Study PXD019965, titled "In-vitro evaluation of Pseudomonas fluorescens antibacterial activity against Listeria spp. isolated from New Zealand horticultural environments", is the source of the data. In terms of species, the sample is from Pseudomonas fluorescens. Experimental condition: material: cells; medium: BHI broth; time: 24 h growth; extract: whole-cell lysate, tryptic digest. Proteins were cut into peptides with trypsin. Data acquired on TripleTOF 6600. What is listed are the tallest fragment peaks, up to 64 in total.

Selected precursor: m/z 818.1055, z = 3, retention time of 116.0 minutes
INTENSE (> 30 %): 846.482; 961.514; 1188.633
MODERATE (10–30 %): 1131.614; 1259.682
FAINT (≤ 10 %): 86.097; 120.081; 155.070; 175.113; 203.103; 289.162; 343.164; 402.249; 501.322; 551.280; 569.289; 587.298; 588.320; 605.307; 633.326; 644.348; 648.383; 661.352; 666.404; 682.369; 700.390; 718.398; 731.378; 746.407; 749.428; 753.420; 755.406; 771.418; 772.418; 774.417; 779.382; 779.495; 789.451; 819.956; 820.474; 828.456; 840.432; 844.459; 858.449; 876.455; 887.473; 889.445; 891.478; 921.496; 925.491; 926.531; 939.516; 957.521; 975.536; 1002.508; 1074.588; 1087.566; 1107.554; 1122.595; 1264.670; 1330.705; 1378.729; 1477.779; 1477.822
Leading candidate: TTTTSLIASVFAAGGLDPTFVIGGR
Assignment confidence: 0.70
Other candidates: TTTTSLLASVFAAGGLDPTFVIGGR [0.30]
The I/L forms fit the peaks equally well.
Observed mass: 2451.295 Da
Peaks accounted for (best match): immonium L/I 86.097, immonium F 120.081, b2+ 203.103, y3+ 289.162, y4+ 402.249, y5+ 501.322, b6-H2O+ 587.298, b6+ 605.307, y6+ 648.383, b7-H2O+ 700.390, b7+ 718.398, y7+ 749.428, b8-H2O+ 771.418, y8-H2O+ 828.456, y8+ 846.482, b9-H2O+ 858.449, b9+ 876.455, b10-H2O+ 957.521, y9+ 961.514, b10+ 975.536, y10+ 1074.588, b11+ 1122.595, y11+ 1131.614, y12+ 1188.633, y13+ 1259.682, b13+ 1264.670, y14+ 1330.705, b15+ 1378.729, y15+ 1477.779